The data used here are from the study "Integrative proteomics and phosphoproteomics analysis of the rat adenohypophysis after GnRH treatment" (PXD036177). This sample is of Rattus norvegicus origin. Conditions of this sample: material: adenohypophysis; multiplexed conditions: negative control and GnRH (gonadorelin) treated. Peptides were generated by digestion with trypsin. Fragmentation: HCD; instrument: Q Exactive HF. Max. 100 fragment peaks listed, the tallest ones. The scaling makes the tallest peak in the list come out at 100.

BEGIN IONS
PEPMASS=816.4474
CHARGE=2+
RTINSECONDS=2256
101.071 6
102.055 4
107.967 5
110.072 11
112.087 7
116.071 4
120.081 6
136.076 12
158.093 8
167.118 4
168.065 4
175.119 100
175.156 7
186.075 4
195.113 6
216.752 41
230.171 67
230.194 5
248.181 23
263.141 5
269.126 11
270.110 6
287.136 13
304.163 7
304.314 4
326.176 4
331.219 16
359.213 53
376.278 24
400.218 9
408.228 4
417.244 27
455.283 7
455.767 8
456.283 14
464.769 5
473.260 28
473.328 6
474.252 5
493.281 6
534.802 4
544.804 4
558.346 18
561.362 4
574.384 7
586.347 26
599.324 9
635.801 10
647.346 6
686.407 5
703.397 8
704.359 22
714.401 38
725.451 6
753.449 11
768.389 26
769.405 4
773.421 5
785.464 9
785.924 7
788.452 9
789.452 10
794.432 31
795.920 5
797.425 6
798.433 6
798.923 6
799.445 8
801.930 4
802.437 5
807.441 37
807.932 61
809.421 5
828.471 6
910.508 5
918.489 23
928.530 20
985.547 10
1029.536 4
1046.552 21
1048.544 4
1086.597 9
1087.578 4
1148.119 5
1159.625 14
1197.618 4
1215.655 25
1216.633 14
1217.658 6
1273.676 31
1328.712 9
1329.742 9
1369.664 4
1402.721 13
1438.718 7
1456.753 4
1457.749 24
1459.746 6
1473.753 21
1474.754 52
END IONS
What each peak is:
- 101.07: imm. Q
- 102.06: imm. E
- 112.09: imm. R-17
- 158.09: y1-17
- 175.12: y1
- 230.17: whole tag
- 287.14: y2-17
- 304.16: y2
- 331.22: a1
- 359.21: b1
- 400.22: y3-17
- 417.24: y3
- 456.28: internal LQTL
- 473.26: b2
- 558.35: a3
- 586.35: b3
- 647.35: y5
- 686.41: a4
- 704.36: y6
- 714.40: b4
- 797.43: b5-18
- 798.43: b5-17
- 799.45: y7-18
- 807.44: parent-18(2+)
- 807.93: parent-17(2+)
- 910.51: b6-18
- 918.49: y8
- 928.53: b6
- 985.55: b7
- 1029.54: y9-17
- 1046.55: y9
- 1086.60: b8
- 1159.63: y10
- 1197.62: b9-18
- 1215.66: b9
- 1273.68: y11
- 1328.71: b10
- 1457.75: b11
Sequence: [TMT6plex]-ENLQTLGTEIER
P(correct): 99%
Mods: a TMT 6/10/11-plex tag on the N-terminus
Calculated mass: 1630.8729 Da
Share of listed intensity explained: 58%
Backbone bonds with an ion: 10 of 11
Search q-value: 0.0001
From protein: Ccdc186 (Ccdc186, A0ABZ3NNW6)
Taxon: Rattus norvegicus